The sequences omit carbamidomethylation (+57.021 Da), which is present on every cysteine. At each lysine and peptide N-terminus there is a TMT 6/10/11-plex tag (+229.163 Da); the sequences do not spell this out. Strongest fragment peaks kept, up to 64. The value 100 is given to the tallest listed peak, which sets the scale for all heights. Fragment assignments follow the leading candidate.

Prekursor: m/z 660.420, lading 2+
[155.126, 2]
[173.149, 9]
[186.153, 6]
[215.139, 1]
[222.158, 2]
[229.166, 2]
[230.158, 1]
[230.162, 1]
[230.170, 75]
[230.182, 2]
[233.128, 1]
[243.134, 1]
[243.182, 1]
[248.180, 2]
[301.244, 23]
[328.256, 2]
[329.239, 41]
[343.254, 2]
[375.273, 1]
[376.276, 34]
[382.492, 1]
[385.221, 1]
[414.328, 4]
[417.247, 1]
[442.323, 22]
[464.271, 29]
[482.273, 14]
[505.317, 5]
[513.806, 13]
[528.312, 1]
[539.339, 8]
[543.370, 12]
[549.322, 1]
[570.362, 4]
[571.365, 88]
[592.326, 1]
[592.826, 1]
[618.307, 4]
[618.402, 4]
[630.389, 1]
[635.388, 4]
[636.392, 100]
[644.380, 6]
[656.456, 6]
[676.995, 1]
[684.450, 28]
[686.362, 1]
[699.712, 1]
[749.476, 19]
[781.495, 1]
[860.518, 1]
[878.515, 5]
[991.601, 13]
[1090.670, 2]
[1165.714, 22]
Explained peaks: 376.28 is y_1, 539.34 is y_2, 636.39 is y_3, 749.48 is y_4, 878.52 is y_5, 991.60 is y_6, 329.24 is b_1, 442.32 is b_2, 571.37 is b_3, 684.45 is b_4, 781.50 is b_5, 301.24 is a_1, 414.33 is a_2, 543.37 is a_3, 656.46 is a_4, 215.14 is internal LE-CO, 243.13 is internal LE, 230.17 is tag ion
Best candidate: VLEIPYK (0.99)
Monoisotopic mass: 1318.8266 Da
Explained intensity: 76%
Cleavages seen: 6 of 6
Residues the ladder does not order: none

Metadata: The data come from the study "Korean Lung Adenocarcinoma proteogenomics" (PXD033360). The sample material stems from Homo sapiens. Recorded for this sample: material: lung tissue; clinical group: never-smoker lung adenocarcinoma without EGFR or ALK alteration; extract: tryptic peptides, high-pH reversed-phase fraction, global proteome; fraction: 16. Digestion of the proteins employed trypsin. Recorded with HCD fragmentation (instrument: Q Exactive).